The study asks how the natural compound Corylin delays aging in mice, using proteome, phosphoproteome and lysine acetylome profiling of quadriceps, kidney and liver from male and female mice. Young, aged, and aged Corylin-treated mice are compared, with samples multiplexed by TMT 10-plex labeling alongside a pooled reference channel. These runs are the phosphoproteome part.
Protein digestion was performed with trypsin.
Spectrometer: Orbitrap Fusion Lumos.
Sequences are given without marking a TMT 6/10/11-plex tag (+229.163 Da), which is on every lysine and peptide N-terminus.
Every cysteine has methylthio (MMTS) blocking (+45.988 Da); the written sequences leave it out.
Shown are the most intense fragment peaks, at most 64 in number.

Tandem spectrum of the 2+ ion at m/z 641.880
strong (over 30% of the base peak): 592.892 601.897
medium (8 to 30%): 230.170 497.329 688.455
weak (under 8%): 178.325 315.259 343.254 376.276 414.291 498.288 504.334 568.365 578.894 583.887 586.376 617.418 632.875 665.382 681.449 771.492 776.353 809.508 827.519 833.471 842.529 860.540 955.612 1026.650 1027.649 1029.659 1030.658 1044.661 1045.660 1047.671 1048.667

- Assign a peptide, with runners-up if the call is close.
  {"LAT(ph)ALQK": "almost certain"}

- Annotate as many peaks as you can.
  230.170: intact tag, 315.259: a1, 343.254: b1, 376.276: y1, 414.291: b2, 497.329: b3-H3PO4, 504.334: y2, 568.365: b4-H3PO4, 592.892: precursor-H3PO4^2+, 617.418: y3, 632.875: precursor-H2O^2+, 681.449: b5-H3PO4, 688.455: y4, 771.492: y5-H3PO4, 809.508: b6-H3PO4, 842.529: y6-H3PO4

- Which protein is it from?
  Tropomyosin beta chain (Tpm2, P58774), residues 106 to 112 (other genes whose proteins hold it: 4).